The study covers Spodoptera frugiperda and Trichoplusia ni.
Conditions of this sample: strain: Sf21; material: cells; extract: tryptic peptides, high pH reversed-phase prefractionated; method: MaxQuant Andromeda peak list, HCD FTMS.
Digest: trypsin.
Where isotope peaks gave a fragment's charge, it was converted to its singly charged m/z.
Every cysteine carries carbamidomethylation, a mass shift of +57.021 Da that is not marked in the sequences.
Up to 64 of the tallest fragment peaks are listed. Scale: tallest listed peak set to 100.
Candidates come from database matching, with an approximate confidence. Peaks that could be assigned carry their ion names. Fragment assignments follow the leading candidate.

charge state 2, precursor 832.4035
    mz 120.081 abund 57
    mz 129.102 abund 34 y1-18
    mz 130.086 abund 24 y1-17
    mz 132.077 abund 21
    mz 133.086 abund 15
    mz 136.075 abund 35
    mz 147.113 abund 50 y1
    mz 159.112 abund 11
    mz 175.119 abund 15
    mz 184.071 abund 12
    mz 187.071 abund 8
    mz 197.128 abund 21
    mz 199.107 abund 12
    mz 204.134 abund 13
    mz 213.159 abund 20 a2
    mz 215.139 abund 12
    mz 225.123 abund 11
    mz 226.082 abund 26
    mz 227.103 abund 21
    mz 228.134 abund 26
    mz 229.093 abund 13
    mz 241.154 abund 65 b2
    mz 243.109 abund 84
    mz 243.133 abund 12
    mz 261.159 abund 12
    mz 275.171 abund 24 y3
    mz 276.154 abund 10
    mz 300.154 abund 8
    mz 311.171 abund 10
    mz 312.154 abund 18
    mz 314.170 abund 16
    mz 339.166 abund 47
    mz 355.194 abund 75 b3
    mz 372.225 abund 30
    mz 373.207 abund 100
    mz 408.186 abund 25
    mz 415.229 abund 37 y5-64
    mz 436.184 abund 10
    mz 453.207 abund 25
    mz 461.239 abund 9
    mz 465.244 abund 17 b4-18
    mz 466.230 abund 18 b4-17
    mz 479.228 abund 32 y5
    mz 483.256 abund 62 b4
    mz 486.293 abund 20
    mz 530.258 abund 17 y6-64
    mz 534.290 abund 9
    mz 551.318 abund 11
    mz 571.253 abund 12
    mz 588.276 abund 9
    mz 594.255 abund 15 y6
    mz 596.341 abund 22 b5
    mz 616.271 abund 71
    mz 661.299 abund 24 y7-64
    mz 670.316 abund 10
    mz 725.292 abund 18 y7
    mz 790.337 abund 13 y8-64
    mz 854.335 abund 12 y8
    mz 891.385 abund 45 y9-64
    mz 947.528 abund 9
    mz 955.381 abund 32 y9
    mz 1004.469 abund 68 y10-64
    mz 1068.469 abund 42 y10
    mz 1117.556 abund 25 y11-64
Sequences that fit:
* [+27.9949]-VINQILTEMDGM[+15.9949]GAK (very likely)
Modified residues: formylation on the N-terminus and oxidation on M12; Elemental formula: C69H118N18O25S2; Matched intensity: 47%; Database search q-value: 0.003; Residues whose order the peaks leave open: V1-I2, G11-M12, G13-A14